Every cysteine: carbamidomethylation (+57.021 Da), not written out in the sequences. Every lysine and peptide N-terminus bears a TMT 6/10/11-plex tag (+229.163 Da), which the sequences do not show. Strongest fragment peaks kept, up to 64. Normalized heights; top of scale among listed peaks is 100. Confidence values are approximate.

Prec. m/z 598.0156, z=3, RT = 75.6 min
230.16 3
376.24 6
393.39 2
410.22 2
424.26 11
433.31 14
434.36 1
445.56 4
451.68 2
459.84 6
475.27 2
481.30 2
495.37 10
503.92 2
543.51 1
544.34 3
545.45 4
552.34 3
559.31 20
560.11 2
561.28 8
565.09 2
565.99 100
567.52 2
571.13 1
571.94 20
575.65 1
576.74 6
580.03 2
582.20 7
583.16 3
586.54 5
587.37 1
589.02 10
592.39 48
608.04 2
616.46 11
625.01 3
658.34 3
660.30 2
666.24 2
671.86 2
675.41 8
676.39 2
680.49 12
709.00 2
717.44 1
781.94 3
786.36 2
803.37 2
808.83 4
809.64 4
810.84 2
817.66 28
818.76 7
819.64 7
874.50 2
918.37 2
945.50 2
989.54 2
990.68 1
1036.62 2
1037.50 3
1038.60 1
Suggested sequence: KMEAAQNQGK
Estimated confidence: 0.99
Formula: C68[13C]12H137N18[15N]3O22S
Monoisotopic mass: 1791.0281 Da
Precursor error: -1.8 ppm
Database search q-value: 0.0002
Neutral mass: 1791.025 Da
Stretches of unproven order: K1-E3
Peaks accounted for: y1 = 376.24 | b3 2+ = 424.26 | y2 = 433.31 | y2 13C = 434.36 | b4 2+ = 459.84 | b5 2+ = 495.37 | y3-NH3 = 544.34 | b6 2+ or a1 = 559.31 | y3 = 561.28 | p-H2O 3+ = 592.39 | b7 2+ = 616.46 | y4-NH3 = 658.34 | y4 = 675.41 | y4 13C = 676.39 | b8 2+ = 680.49 | y5 = 803.37 | a3 = 819.64 | y6 = 874.50 | y7 = 945.50 | b5 = 989.54 | b5 13C = 990.68

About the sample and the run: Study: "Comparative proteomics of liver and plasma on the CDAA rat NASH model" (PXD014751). Biological source: Rattus norvegicus. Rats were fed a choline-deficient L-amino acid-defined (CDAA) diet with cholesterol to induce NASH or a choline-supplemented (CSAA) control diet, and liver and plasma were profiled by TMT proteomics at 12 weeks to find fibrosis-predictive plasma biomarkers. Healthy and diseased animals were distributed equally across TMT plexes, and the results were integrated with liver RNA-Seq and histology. Experimental condition: strain: Han Wistar (RjHan:WI); time: 12 weeks on diet; diet: CDAA and CSAA animals mixed in one TMT plex. Protein digestion was performed with trypsin. The mass spectrometer used was Orbitrap Fusion Lumos, with CID as the fragmentation method. Low-resolution MS/MS; allow 0.5 m/z on fragment masses.